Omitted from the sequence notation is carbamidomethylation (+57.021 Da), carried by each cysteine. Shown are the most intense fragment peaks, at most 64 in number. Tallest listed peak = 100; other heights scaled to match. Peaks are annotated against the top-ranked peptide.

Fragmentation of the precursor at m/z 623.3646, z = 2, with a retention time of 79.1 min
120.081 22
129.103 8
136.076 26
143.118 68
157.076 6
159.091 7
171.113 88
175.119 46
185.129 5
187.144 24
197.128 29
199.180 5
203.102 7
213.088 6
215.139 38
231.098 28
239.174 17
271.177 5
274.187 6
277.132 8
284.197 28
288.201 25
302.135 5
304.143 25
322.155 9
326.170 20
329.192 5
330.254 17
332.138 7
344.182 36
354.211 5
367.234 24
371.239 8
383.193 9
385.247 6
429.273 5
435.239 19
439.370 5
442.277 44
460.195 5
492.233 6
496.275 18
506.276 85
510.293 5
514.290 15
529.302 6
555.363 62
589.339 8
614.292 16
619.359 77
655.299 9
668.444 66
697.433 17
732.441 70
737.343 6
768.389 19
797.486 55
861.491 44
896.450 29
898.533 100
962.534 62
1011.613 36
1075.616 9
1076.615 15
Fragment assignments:
- y1+, 175.119
- y2+, 288.201
- y3+, 435.239
- y4+, 506.276
- y5+, 619.359
- y6+, 732.441
- y7+, 861.491
- y8+, 962.534
- y9+, 1075.616
- b2+, 171.113
- b3+, 284.197
- b4+, 385.247
- b5+, 514.290
- y2-NH3+, 271.177
- y3-CH4SO+, 371.239
- y4-CH4SO+, 442.277
- y5-CH4SO+, 555.363
- y6-CH4SO+, 668.444
- y7-CH4SO+, 797.486
- y8-CH4SO+, 898.533
- y9-CH4SO+, 1011.613
- y9-H2O++, 529.302
- b4-H2O+, 367.234
- b5-H2O+, 496.275
- a2+, 143.118
- int. IA, 185.129
- int. IT-CO, 187.144
- int. IT-H2O, 197.128
- int. TE-CO, 203.102
- int. TE-H2O, 213.088
- int. IT, 215.139
- int. TE, 231.098
- int. ITE-H2O, 326.170
- int. ITE, 344.182
Proposed sequence: AVITELIAM[+15.9949]LR
Estimated probability: 99%
Molecular formula: C55H100N14O16S
Calculated mass: 1244.7162 Da
Error: -1.3 ppm
Backbone bonds with an ion: 9 of 10
Protein match: Acetolactate synthase large subunit IlvB1 (ilvB1, P9WG41)

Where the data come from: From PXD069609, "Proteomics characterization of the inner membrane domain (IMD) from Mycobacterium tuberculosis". Source species: Mycobacterium tuberculosis TBR27. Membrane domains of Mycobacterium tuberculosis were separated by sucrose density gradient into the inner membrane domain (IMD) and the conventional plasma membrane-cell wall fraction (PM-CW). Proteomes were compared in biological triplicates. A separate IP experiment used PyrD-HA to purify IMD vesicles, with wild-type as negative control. Sample details: material: inner membrane domain fraction; medium: Middlebrook 7H9 with OADC. Cleavage enzyme: trypsin. Mass spectrometer used: Q Exactive.